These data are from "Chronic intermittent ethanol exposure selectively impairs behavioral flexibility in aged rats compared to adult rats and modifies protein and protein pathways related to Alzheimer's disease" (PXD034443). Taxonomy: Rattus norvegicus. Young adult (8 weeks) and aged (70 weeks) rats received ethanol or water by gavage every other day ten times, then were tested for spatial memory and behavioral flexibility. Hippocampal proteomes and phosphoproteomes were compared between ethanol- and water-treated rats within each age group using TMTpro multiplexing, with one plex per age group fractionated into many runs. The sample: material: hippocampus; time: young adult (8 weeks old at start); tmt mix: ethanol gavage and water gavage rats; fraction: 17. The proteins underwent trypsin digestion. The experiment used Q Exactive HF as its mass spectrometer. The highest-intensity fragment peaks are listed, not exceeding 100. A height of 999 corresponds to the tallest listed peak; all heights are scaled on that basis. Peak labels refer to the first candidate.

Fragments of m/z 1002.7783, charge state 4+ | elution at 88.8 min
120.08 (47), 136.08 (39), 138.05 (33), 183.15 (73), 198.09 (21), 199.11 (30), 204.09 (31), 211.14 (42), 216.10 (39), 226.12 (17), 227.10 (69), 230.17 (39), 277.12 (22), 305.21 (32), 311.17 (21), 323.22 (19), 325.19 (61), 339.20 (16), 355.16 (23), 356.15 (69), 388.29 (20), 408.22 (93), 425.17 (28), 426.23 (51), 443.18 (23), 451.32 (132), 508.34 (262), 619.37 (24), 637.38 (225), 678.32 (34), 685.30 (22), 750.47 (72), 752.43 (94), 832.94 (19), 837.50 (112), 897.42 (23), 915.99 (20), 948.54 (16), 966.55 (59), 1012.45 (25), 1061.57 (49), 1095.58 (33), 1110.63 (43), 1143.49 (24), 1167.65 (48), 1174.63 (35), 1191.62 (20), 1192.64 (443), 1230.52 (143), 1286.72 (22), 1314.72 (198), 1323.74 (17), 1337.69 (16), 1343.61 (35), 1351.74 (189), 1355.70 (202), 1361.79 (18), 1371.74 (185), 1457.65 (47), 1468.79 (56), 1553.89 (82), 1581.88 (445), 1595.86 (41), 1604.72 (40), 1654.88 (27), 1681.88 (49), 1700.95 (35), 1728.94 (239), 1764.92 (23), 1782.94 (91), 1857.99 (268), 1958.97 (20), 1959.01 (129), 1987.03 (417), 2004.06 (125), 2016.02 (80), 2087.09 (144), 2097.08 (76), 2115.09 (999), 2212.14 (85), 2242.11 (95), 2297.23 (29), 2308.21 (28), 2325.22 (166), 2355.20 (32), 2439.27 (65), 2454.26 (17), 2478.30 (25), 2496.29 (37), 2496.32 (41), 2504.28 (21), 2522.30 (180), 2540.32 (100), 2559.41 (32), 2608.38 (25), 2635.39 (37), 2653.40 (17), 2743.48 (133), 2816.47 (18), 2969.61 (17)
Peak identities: y1 +K(+304.21) 451.32; y2 +G 508.34; y3 +E 637.38; y4 +L 750.47; y5 +S 837.50; y6 +E 966.55; y7 +E 1095.58; y8 +P 1192.64; y9 +Y 1355.70; b3 +(+304.21)-EED 678.32; b4 +K(+304.21) 1110.63; b5 +G 1167.65; b6 +F 1314.72; b7 +G 1371.74; b8 +P 1468.79; b9 +I 1581.88; b10 +F 1728.94; b11 +E 1857.99; b12 +E 1987.03; b13 +Q 2115.09; b14 +P 2212.14; b15 +I 2325.22; b16 +N 2439.27; b17 +T 2540.32; b18 +I 2653.40; b19 +Y 2816.47; y3-H2O 619.37; y6-H2O 948.54; y8-H2O 1174.63; y9-H2O 1337.69; y15-H2O 2004.06; b13-H2O 2097.08; b15-NH3 2308.21; b17-H2O 2522.30; b18-H2O 2635.39; a6 1286.72; a9 1553.89; a10 1700.95; a13 2087.09; a15 2297.23; int(PI-CO) 183.15; int(NT-H2O) 198.09; int(PE-CO) 199.11; int(PI) 211.14; int(NT) 216.10; int(QP) 226.12; int(PE) 227.10; int(FE) 277.12; int(PIN) 325.19; int(QPI) 339.20; int(EQP) 355.16; int(PEE) 356.15; int(PINT) 426.23; int(PEES) 443.18; int(PEESLE) 685.30; int(DK(+304.21)GF) 752.43; F immonium 120.08; Y immonium 136.08; intact tag 305.21
Best candidate: (+304.21)-EEDK(+304.21)GFGPIFEEQPINTIYPEESLEGK(+304.21)
Probability correct: 99%
Lower-ranked matches: none found
PTMs: a TMTpro tag on the N-terminus, a TMTpro tag on K4 and a TMTpro tag on K27; Formula: C163[13C]21H282N34[15N]6O58; Calculated monoisotopic mass: 4007.0873 Da; Precursor error: -0.8 ppm; Explained intensity: 78%; From protein: Contactin-1 (Cntn1, Q63198); Location: 34-60